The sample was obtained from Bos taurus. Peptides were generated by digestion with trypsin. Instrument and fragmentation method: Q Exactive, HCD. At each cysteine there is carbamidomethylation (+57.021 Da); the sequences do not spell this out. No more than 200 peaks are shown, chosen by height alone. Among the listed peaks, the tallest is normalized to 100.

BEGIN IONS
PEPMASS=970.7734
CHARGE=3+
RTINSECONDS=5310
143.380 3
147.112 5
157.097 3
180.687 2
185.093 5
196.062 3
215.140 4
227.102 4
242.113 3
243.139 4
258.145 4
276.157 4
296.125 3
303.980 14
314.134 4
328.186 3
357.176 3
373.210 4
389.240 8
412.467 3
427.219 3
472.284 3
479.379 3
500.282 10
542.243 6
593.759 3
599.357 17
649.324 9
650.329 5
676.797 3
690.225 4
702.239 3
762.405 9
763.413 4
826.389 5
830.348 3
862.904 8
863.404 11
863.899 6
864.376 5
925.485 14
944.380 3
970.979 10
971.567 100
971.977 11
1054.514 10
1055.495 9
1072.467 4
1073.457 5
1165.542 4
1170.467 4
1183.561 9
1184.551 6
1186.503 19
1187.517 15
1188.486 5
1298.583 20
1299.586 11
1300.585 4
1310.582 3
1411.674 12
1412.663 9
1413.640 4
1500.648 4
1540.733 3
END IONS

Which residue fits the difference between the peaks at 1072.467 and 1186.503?
Gap of 114.036 observed, consistent with residue mass 114.043 for asparagine (N).

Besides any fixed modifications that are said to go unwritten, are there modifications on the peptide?
No, none to report.

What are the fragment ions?
147.112: y1 +K
276.157: y2 +E
389.240: y3 +L
649.324: y5 +ME
762.405: y6 +L
925.485: y7 +Y
1054.514: y8 +E
1183.561: y9 +E
1298.583: y10 +D
1411.674: y11 +L
1540.733: y12 +E
862.904: y14++ +PS
357.176: b3 +LEN
243.139: b4++ +K
826.389: b7 +PED
1072.467: b9 +DM
1186.503: b10 +N
593.759: b10++
864.376: b15++
258.145: y2-H2O
500.282: y4-H2O
1165.542: y9-H2O
676.797: b12-H2O++
1188.486: b20-NH3++
215.140: a2
157.097: int. PS-CO
185.093: int. PS
227.102: int. PE
296.125: int. PSE-H2O
314.134: int. PSE
427.219: int. PSEL
542.243: int. PSELD
702.239: int. PEDDMN
650.329: y5 isotope
763.413: y6 isotope
863.404: y14++ isotope
863.899: y14++ 2nd isotope
1187.517: b10 isotope
1299.586: y10 isotope
1300.585: y10 2nd isotope

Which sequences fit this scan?
LENKPEDDMNPSELDEEYLMELEK
P(correct): 0.99

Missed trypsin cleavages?
None were missed.

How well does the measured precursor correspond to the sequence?
Calculated m/z: 970.7684; error: +5.1 ppm.